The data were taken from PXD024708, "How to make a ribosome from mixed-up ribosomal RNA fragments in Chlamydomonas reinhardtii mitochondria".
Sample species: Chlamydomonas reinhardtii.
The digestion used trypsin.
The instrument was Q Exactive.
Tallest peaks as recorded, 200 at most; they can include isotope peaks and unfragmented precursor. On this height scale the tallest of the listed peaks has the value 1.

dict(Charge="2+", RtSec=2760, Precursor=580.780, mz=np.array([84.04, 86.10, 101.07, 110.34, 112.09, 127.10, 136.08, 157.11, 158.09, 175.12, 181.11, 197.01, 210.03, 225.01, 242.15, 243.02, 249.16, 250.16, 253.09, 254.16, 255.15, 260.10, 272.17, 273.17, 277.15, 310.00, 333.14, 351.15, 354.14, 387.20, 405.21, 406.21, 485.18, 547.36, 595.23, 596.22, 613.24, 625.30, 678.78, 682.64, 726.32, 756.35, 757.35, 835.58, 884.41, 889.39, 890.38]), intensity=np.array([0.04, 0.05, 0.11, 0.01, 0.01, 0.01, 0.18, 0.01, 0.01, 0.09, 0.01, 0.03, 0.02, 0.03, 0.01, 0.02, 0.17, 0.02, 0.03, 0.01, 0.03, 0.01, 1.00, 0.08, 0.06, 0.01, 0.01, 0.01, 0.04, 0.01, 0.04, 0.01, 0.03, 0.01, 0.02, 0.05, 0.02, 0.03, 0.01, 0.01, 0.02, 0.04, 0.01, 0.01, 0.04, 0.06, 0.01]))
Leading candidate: YLQMTHDPR, almost certain, 99%
Mods: none
Explained intensity: 88%
Cleavages seen: 6 of 8
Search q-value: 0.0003
Protein: Uncharacterized protein (CHLRE_03g148300v5, A0A2K3DVI2)
Residues: 727-735
Protein's organism: Chlamydomonas reinhardtii
Measured neutral mass: 1159.545 Da
Stretches of unproven order: Y1-L2, T5-H6
Fragment assignments: 84.04 [imm. Q-NH3] | 86.10 [imm. L/I] | 101.07 [imm. Q] | 112.09 [imm. R-NH3] | 136.08 [imm. Y] | 157.11 [y1-H2O+] | 158.09 [y1-NH3+] | 175.12 [y1+] | 242.15 [internal-LQ] | 249.16 [a2+] | 250.16 [a2+ isotope] | 253.09 [internal-HD] | 254.16 [y2-H2O+] | 255.15 [y2-NH3+] | 260.10 [internal-QM] | 272.17 [y2+] | 273.17 [y2+ isotope] | 277.15 [b2+] | 354.14 [internal-THD] | 387.20 [y3+] | 405.21 [b3+] | 406.21 [b3+ isotope] | 485.18 [internal-MTHD] | 625.30 [y5+] | 756.35 [y6+] | 757.35 [y6+ isotope] | 884.41 [y7+] | 889.39 [b7+]